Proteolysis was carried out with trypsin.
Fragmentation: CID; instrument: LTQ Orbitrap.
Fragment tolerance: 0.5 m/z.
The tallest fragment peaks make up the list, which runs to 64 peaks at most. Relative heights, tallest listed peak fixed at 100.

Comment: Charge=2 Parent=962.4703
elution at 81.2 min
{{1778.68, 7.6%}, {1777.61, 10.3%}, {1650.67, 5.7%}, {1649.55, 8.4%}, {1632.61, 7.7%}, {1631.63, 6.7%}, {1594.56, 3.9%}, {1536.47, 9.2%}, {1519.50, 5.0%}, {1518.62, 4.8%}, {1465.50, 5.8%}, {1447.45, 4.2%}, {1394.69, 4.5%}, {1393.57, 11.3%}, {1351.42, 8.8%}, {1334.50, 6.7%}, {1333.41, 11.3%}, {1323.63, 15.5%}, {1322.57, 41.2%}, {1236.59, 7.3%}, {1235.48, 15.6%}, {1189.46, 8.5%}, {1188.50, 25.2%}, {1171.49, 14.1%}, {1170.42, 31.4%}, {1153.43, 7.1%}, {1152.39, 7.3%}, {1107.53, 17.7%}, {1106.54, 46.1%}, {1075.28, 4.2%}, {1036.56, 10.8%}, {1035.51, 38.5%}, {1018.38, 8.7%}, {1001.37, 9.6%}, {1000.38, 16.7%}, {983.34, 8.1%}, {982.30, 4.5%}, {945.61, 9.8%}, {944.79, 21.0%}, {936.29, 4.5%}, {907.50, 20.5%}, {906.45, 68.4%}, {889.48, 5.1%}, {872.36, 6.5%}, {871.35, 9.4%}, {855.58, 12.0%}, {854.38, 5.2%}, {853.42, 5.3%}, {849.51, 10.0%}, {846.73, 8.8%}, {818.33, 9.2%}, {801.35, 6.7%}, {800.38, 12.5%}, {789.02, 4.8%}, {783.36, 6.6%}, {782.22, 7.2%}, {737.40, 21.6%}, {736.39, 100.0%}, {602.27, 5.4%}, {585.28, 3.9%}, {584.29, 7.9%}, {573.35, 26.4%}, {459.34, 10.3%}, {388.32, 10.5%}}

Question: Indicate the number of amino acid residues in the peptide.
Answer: 18 amino acid residues.

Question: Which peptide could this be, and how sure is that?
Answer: TIDSNASEAEGIYNAIQK
Confidence: 99%

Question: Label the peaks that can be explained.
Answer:
  388.32 y3
  459.34 y4
  573.35 y5
  584.29 b6-18
  602.27 b6
  736.39 y6
  737.40 y6 13C
  789.02 y15-18^2
  800.38 b8-18
  818.33 b8
  849.51 y7
  855.58 y16^2
  871.35 b9-18
  906.45 y8
  907.50 y8 13C
  1000.38 b10-18
  1018.38 b10
  1035.51 y9
  1036.56 y9 13C
  1075.28 b11
  1106.54 y10
  1107.53 y10 13C
  1170.42 b12-18
  1188.50 b12
  1189.46 b12 13C
  1235.48 y11
  1236.59 y11 13C
  1322.57 y12
  1323.63 y12 13C
  1351.42 b13
  1393.57 y13
  1394.69 y13 13C
  1447.45 b14-18
  1465.50 b14
  1518.62 b15-18
  1519.50 b15-17
  1631.63 b16-18
  1632.61 b16-17

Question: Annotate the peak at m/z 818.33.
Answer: The ion b8 accounts for m/z 818.33: the first 8 residues (TIDSNASE), charge 1+.

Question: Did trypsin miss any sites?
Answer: The peptide contains none.